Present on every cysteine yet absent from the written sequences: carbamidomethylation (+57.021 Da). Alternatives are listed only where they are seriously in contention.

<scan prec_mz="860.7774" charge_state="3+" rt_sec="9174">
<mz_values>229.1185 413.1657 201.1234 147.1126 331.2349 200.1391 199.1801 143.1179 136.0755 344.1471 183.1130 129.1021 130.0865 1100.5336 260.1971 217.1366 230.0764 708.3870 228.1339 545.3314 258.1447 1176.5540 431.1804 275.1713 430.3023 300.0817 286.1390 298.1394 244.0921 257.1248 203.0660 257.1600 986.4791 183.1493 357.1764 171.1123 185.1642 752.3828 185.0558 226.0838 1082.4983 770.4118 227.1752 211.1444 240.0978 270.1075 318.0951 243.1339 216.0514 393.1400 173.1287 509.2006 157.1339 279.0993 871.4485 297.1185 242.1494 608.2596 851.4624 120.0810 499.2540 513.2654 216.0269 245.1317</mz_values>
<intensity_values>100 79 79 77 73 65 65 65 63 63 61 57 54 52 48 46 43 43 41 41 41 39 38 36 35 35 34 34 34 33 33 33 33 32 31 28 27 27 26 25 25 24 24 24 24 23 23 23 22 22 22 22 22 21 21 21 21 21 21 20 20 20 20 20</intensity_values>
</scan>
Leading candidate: LIQQGETVVGIDNLNDYYDVALK
Conf.: almost certain, 99%
Not ruled out: nothing close
Formula: C115H182N28O39
Monoisotopic mass: 2579.3119 Da
Precursor error: -0.6 ppm
Bonds covered: 11 of 22
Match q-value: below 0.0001
Protein: Nucleotide sugar epimerase (wbnF, B4F144)
Position in protein: 20-42
Neutral mass: 2579.310 Da
Residues whose order the peaks leave open: Q3-T7, V8-L14
Identified fragments: 147.11 y1+ | 260.20 y2+ | 331.23 y3+ | 430.30 y4+ | 545.33 y5+ | 708.39 y6+ | 871.45 y7+ | 986.48 y8+ | 1100.53 y9+ | 227.18 b2+ | 770.41 b7+ | 129.10 y1-H2O+ | 130.09 y1-NH3+ | 1082.50 y9-H2O+ | 752.38 b7-H2O+ | 851.46 b8-H2O+ | 199.18 a2+ | 286.14 GID internal | 393.14 NDY internal | 136.08 imm. Y

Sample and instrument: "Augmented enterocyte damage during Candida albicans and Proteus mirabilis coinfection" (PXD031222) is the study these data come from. Organisms in this study: Candida albicans and Proteus mirabilis HI4320. Conditions of this sample: strain: HI4320; medium: KBM cell culture medium; treatment: none (unconditioned medium); time: 5 h. The protease here was trypsin. Data were collected on Q Exactive HF.